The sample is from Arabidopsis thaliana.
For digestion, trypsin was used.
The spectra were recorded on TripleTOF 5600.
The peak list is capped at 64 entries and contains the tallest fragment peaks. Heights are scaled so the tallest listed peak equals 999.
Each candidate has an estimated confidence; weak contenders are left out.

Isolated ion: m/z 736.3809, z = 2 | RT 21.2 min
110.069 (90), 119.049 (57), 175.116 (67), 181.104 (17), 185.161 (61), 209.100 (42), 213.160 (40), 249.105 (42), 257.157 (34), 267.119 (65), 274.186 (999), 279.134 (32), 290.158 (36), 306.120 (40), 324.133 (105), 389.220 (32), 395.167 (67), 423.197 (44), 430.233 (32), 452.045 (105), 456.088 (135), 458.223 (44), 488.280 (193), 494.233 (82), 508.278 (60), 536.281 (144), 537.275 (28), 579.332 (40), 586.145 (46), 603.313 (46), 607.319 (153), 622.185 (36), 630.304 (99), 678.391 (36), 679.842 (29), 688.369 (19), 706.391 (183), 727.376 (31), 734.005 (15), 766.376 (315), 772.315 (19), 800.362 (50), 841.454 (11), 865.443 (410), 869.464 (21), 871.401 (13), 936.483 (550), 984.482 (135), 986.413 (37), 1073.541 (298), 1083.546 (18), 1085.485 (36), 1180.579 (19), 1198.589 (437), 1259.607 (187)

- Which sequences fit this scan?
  {"LVGEHAVYDVDVR": 0.99}

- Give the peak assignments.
  110.069	imm. H
175.116	y1
185.161	a2
213.160	b2
257.157	y2-NH3
274.186	y2
306.120	int GEH-H2O
324.133	int GEH
389.220	y3
395.167	int GEHA
423.197	int VGEH
488.280	y4
536.281	b5
537.275	y9 2+
603.313	y5
607.319	b6
630.304	y11 2+
678.391	a7
679.842	y12 2+
688.369	b7-H2O
706.391	b7
727.376	p-H2O 2+
766.376	y6
841.454	a8
865.443	y7
869.464	b8
936.483	y8
984.482	b9
1073.541	y9
1083.546	b10
1180.579	b11-H2O
1198.589	b11
1259.607	y11

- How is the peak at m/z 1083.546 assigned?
  m/z 1083.546 = b10; the first 10 residues (LVGEHAVYDV), charge 1+.

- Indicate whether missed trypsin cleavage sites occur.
  No site was missed.